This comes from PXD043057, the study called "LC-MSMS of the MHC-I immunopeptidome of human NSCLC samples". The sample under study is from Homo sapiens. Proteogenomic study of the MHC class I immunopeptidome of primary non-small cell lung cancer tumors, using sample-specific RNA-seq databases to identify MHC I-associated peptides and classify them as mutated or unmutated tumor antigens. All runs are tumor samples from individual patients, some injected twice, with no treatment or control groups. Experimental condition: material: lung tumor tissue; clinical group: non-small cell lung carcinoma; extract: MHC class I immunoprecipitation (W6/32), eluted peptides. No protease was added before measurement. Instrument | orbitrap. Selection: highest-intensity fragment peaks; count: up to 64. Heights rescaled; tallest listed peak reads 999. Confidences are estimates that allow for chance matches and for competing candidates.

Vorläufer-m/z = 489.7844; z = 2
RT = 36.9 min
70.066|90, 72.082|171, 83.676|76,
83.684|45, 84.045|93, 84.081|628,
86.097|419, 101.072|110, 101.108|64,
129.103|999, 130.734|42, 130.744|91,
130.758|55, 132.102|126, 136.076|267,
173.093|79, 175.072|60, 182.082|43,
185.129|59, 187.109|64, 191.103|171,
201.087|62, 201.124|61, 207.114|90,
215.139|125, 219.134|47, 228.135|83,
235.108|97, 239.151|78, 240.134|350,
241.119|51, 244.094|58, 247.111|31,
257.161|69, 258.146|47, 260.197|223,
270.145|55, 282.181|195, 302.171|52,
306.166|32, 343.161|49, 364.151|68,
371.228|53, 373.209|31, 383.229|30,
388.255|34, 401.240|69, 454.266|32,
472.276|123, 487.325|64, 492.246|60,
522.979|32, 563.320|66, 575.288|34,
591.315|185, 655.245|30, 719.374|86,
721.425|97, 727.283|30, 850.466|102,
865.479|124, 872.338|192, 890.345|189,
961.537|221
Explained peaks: y1 +L at 132.102, y2 +K at 260.197, y3 +Q at 388.255, y4 +V at 487.325, y6 +AY at 721.425, y7 +E at 850.466, b2 +KE at 258.146, b4 +AY at 492.246, b5 +V at 591.315, b6 +Q at 719.374, y3-NH3 at 371.228, b2-H2O at 240.134, b2-NH3 at 241.119, a1 at 101.108, a5 at 563.320, int. EAY at 364.151, imm V at 72.082, imm E-H2O at 84.045, imm K-NH3 at 84.081, imm L/I at 86.097, imm Q at 101.072, imm Y at 136.076
Ranking:
1. KEAYVQKL | 99%
Formula: C45H75N11O13
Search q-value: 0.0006
Stretches of unproven order: A3-Y4